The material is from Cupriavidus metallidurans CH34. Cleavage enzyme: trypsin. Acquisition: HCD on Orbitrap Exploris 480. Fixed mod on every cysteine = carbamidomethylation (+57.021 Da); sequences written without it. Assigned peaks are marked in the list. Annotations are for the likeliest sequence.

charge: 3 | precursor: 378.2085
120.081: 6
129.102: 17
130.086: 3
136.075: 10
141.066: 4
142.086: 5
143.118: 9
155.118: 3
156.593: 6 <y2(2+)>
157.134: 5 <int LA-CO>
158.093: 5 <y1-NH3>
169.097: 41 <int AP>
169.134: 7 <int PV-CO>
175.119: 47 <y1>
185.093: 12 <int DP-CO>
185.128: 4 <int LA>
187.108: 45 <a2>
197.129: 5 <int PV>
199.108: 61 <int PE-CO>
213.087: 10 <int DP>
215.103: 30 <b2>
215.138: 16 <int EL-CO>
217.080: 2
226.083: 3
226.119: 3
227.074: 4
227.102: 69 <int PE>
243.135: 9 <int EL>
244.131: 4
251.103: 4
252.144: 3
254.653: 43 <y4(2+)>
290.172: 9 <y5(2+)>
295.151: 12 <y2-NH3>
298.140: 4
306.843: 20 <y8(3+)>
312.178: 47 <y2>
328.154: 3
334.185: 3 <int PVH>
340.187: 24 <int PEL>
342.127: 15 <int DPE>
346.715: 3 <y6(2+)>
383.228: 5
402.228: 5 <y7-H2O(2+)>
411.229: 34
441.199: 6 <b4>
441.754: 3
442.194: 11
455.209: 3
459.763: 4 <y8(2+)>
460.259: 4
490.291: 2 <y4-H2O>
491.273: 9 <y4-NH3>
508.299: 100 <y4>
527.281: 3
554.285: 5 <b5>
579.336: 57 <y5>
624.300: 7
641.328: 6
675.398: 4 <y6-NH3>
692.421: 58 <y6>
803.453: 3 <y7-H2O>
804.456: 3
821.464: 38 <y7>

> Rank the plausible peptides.
1. VDPELAPVHR (very high)